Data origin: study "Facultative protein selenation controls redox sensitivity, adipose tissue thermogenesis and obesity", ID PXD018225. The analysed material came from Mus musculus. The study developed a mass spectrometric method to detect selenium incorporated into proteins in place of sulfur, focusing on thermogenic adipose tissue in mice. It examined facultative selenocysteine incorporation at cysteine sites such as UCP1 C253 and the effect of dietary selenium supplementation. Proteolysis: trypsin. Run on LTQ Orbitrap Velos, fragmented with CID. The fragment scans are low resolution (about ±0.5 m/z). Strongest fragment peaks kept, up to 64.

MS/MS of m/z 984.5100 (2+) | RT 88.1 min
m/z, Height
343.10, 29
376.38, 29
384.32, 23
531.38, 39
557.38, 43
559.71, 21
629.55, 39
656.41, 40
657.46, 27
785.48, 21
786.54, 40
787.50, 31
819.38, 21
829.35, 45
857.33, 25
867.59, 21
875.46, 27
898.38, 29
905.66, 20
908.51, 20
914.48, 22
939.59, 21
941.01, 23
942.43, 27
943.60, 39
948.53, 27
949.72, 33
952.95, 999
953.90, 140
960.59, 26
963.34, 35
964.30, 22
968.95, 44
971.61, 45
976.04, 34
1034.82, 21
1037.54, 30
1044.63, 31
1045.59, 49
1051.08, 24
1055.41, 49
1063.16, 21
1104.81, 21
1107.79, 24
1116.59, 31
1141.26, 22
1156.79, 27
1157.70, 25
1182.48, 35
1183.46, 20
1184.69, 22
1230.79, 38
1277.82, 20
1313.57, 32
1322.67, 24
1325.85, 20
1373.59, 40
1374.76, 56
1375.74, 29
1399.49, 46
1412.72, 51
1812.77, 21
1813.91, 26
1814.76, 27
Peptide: [TMT6plex]-M[Oxidation]AFPC[Nethylmaleimide]FDEPALK[TMT6plex]
Estimated confidence: 0.90
Alternatives: none close
Modifications: a TMT 6/10/11-plex tag on the N-terminus, oxidation on M1, N-ethylmaleimide on C5 and a TMT 6/10/11-plex tag on K12; Theoretical neutral mass: 1966.9938 Da; Bond coverage: 3 of 11; Observed mass: 1967.005 Da; Order not fixed by the main ion series: M1-F3, P4-D7, E8-L11
Assigned peaks: 376.38 y1+, 786.54 y5+, 1182.48 b7+, 1183.46 b7+ 13C, 1373.59 y9+